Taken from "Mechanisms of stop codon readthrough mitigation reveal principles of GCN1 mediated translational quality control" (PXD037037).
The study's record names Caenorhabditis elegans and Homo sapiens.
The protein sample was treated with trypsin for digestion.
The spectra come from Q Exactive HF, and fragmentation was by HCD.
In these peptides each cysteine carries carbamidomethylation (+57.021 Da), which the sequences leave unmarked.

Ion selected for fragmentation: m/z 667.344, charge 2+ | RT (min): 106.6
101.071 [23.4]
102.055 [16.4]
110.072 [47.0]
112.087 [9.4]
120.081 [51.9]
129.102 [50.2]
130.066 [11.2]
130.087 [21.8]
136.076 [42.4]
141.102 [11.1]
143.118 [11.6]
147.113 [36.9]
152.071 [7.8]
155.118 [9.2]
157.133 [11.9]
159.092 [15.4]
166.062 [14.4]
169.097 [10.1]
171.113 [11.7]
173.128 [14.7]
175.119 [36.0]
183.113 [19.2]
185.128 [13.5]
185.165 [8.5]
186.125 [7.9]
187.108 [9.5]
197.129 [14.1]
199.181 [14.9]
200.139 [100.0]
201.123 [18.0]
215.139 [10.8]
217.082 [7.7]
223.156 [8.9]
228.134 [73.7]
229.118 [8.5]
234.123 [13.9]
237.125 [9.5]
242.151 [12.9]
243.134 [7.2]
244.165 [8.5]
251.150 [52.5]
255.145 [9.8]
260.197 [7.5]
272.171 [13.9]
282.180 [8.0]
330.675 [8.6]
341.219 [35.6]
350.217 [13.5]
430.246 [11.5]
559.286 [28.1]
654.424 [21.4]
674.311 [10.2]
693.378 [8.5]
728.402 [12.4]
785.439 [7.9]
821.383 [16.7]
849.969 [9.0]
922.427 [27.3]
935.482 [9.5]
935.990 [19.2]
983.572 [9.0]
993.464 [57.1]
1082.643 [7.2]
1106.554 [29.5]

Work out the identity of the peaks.
175.119 -> y1, 272.171 -> y2, 559.286 -> y5, 674.311 -> y6, 821.383 -> y7, 922.427 -> y8, 993.464 -> y9, 1106.554 -> y10, 228.134 -> b2, 341.219 -> b3, 255.145 -> y2-NH3, 200.139 -> a2, 102.055 -> imm. E, 112.087 -> imm. R-NH3, 120.081 -> imm. F

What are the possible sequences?
1. NLIATFDESAPR - secure

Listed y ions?
y1, y2, y5, y6, y7, y8, y9 and y10.